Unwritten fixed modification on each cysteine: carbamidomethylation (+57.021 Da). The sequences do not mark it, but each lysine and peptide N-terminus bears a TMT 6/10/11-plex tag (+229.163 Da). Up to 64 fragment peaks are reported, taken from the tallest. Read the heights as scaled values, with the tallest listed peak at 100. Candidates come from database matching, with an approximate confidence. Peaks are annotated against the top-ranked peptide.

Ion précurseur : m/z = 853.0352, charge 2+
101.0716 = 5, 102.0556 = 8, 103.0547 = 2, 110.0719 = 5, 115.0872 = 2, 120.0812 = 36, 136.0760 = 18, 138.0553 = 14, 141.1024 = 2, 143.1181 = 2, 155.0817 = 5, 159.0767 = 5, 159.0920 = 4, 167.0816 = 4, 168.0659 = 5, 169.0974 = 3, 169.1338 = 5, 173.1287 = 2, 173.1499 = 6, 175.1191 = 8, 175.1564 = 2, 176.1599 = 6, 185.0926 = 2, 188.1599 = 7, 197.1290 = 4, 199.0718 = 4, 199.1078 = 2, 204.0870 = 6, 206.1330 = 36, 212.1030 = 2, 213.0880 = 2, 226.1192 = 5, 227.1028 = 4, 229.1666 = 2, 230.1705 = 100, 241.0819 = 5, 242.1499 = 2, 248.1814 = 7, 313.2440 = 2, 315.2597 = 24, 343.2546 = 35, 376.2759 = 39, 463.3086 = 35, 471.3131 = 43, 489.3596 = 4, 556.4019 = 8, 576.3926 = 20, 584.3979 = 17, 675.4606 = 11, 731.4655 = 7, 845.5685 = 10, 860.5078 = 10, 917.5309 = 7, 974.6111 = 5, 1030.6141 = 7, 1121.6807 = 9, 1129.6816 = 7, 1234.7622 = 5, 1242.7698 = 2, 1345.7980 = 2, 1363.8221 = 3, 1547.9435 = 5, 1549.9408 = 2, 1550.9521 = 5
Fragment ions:
376.2759: y(1)
576.3926: y(3)
675.4606: y(4)
974.6111: y(7)
1121.6807: y(8)
1234.7622: y(9)
343.2546: b(1)
471.3131: b(3)
584.3979: b(4)
731.4655: b(5)
1030.6141: b(8)
1129.6816: b(9)
1345.7980: y(11)-NH3
315.2597: a(1)
556.4019: a(4)
242.1499: int(GAI)
102.0556: E immonium
120.0812: F immonium
230.1705: tag ion
Possible sequences:
* LGAIFLEGVTVK	80%
* LGAIFELGVTVK	20%
Precursor neutral mass: 1704.056 Da

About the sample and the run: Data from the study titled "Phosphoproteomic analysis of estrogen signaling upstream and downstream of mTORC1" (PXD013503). Species sampled: Homo sapiens. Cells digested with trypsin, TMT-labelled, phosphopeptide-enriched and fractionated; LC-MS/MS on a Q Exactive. Sample details: strain: MCF-7; material: cells; mixed conditions: estrogen; estrogen plus rapamycin. These spectra were measured on Q Exactive.